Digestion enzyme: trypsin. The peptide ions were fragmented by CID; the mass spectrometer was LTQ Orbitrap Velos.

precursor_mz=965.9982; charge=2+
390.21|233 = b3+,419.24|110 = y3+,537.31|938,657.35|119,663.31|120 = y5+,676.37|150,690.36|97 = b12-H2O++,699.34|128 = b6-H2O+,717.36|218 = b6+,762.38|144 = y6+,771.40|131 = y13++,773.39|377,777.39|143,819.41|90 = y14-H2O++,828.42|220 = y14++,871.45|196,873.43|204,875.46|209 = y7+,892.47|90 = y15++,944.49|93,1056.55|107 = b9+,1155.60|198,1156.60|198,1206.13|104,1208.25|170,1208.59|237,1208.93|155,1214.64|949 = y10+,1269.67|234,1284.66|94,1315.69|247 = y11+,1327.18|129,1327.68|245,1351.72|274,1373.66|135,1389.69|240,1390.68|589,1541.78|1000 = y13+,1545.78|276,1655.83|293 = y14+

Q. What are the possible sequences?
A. FKNPETPEILVEDMIR
Confidence in the match: 99%

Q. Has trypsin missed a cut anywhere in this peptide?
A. Yes: after K2 (1 in all).

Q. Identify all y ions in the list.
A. y3, y5, y6, y7, y10, y11, y13, y14 and y15.